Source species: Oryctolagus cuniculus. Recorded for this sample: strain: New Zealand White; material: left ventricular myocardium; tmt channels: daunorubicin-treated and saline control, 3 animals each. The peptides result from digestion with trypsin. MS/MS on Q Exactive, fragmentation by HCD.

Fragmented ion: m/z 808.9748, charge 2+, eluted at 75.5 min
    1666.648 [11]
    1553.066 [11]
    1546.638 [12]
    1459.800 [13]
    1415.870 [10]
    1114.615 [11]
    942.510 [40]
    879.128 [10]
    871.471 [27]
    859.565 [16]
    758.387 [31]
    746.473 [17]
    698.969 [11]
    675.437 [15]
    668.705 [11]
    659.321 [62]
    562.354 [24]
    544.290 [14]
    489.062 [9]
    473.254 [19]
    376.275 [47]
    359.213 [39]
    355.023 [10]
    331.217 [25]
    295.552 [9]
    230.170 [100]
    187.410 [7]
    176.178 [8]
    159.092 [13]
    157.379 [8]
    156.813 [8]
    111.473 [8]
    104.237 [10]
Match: (tmt)-ENADVIALWK(tmt)
Confidence: 0.99
Lower-ranked matches: none close
Chemical formula: C69[13C]8H123N15[15N]2O20; Monoisotopic mass: 1615.9339 Da; Precursor mass error: +0.7 ppm; Matched intensity: 73%; Bond coverage: 9 of 9; Source protein: CAP-Gly domain containing linker protein 1 (CLIP1, A0A5F9CSU4); Observed mass: 1615.935 Da; Residues the ladder does not order: none
Ions assigned: {"376.275": "y1 +K(tmt)", "562.354": "y2 +W", "675.437": "y3 +L", "746.473": "y4 +A", "859.565": "y5 +I", "359.213": "b1 +(tmt)-E", "473.254": "b2 +N", "544.290": "b3 +A", "659.321": "b4 +D", "758.387": "b5 +V", "871.471": "b6 +I", "942.510": "b7 +A", "331.217": "a1", "159.092": "imm W", "230.170": "cleaved tag"}